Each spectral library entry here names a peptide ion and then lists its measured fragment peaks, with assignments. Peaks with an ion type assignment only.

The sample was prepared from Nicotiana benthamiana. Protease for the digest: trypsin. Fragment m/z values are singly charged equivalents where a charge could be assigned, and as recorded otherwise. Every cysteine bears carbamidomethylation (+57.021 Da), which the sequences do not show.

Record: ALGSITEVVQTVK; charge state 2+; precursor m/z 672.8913
129.102=9 [y1-H2O];130.086=4 [y1-NH3];145.061=4 [internal GS]
147.113=12 [y1];157.134=84 [a2];171.113=4 [internal LG]
173.129=7 [internal SI-CO];183.113=6 [internal SI-H2O];185.128=46 [b2]
201.123=10 [internal SI];215.139=6 [internal IT];229.118=11 [internal EV]
231.098=4 [internal TE];240.134=11 [internal LGS-H2O];242.150=16 [b3]
246.181=4 [y2];258.145=6 [internal LGS];301.187=6 [a4]
311.171=41 [b4-H2O];329.182=25 [b4];330.166=4 [internal TEV]
347.229=12 [y3];424.255=10 [b5-H2O];458.261=4 [y4-NH3]
475.287=13 [y4];543.314=4 [b6];574.356=24 [y5]
802.467=30 [y7];885.503=4 [y8-H2O];903.515=100 [y8]
1016.599=24 [y9];1103.632=10 [y10];1142.642=9 [y11-H2O]
1160.653=55 [y11]
How sure: high, 99%

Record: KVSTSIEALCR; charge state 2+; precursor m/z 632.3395
101.108=6 [a1];175.119=11 [y1];210.160=3 [b2-H2O]
211.144=4 [b2-NH3];228.171=11 [b2];284.160=16 [internal TSI-H2O]
302.171=4 [internal TSI];315.203=3 [b3];519.271=9 [y4]
648.314=14 [y5];761.398=7 [y6];848.430=18 [y7]
949.477=15 [y8];1018.499=5 [y9-H2O];1036.510=100 [y9]
1135.578=31 [y10];1263.673=98 [parent]
How sure: high, 99%

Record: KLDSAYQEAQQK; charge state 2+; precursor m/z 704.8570
101.071=7 [Imm-Q];101.108=7 [a1];129.102=100 [y1-H2O]
130.086=8 [y1-NH3];136.076=4 [Imm-Y];147.113=15 [y1]
200.103=2 [internal AQ];214.191=2 [a2];224.176=5 [b2-H2O]
225.160=2 [b2-NH3];242.186=9 [b2];257.161=8 [y2-H2O]
258.145=15 [y2-NH3];275.171=13 [y2];292.128=2 [internal YQ]
311.135=3 [internal QEA-H2O];329.145=3 [internal QEA];339.203=3 [b3-H2O]
340.187=2 [b3-NH3];357.213=16 [b3];385.220=6 [y3-H2O]
386.203=8 [y3-NH3];403.230=6 [y3];421.171=2 [internal YQE]
437.166=2 [internal DSAY];474.267=15 [y4];487.288=3 [a5]
497.272=2 [b5-H2O];515.283=7 [b5];603.310=9 [y5]
678.346=10 [b6];714.342=4 [y6-NH3];731.368=10 [y6]
806.404=4 [b7];894.432=21 [y7];918.427=2 [b8-NH3]
935.447=12 [b8];965.469=10 [y8];1006.485=10 [b9]
1035.476=2 [y9-NH3];1052.501=21 [y9];1134.543=13 [b10]
1150.503=3 [y10-NH3];1167.527=43 [y10];1262.597=8 [b11]
1280.612=23 [y11];1408.707=40 [parent]
How sure: high, 99%

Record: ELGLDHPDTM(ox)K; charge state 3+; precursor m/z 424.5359
102.055=12 [a1];110.072=40 [Imm-H];129.102=42 [y1-H2O]
130.086=15 [y1-NH3];147.113=26 [y1];215.139=55 [a2]
225.123=49 [b2-H2O];243.134=5 [b2];286.140=6 [internal GLD]
294.148=5 [y2];331.198=13 [y3-CH4SO];510.223=5 [y4]
543.277=52 [y5-CH4SO];589.265=7 [y5-H2O];607.275=99 [y5]
680.336=12 [y6-CH4SO];726.324=5 [y6-H2O];744.334=32 [y6]
795.363=21 [y7-CH4SO];841.351=8 [y7-H2O];859.361=54 [y7]
965.469=69 [y9-CH4SO];972.445=10 [y8];1011.456=9 [y9-H2O]
1029.467=100 [y9]
How sure: high, 99%

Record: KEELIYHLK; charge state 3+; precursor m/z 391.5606
102.055=6 [Imm-E];110.072=40 [Imm-H];129.102=35 [y1-H2O]
130.086=11 [y1-NH3];136.076=66 [Imm-Y];147.113=20 [y1]
223.155=12 [internal HL-CO];231.097=7 [internal EE-CO];240.134=12 [b2-H2O]
241.082=4 [internal EE-H2O];241.118=9 [b2-NH3];242.186=3 [y2-H2O]
243.134=3 [internal EL];251.150=30 [internal HL];258.145=11 [b2]
259.092=10 [internal EE];260.197=28 [y2];273.134=6 [internal YH-CO]
301.129=61 [internal YH];369.177=6 [b3-H2O];370.161=24 [b3-NH3]
372.176=9 [internal EEL];385.885=4 [parent-NH3+++];387.187=11 [b3]
397.255=41 [y3];414.213=46 [internal IYH];472.276=6 [a4]
482.261=7 [b4-H2O];483.245=34 [b4-NH3];500.271=38 [b4]
527.298=6 [internal LIYH];560.319=100 [y4];585.361=7 [a5]
596.329=5 [b5-NH3];613.355=9 [b5];673.403=22 [y5]
776.418=3 [b6];786.487=9 [y6]
How sure: high, 99%